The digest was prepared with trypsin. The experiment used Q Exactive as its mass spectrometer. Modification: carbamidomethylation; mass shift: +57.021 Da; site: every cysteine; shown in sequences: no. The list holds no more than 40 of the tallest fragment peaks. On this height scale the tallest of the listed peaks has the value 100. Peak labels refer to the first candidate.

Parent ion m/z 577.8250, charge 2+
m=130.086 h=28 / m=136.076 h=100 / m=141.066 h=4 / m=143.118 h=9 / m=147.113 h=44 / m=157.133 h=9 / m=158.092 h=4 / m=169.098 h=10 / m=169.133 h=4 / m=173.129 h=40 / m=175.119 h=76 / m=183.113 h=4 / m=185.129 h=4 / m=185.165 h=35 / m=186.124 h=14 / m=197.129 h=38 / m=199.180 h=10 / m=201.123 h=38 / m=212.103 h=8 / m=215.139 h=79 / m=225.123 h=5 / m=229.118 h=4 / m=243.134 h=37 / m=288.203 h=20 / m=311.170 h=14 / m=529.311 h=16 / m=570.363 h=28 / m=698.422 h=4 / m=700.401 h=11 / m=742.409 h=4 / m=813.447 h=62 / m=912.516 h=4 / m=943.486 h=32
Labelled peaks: {"y1 +K": 147.11, "y5": 570.36, "y7 +GA": 698.42, "y8 +D": 813.45, "y9 +V": 912.52, "b2 +EL": 243.13, "y1-NH3": 130.09, "b2-H2O": 225.12, "a2": 215.14, "internal-PNV": 311.17}
Proposed sequence: ELVDGAPNVIK (confidence 99%)
Modifications: none | Chemical formula: C51H87N13O17 | Calculated mass: 1153.6343 Da | Precursor error: +1.0 ppm | Share of listed intensity explained: 38% | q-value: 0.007 | Precursor neutral mass: 1153.635 Da | Order not fixed by the main ion series: E1-L2, G5-A6, P7-I10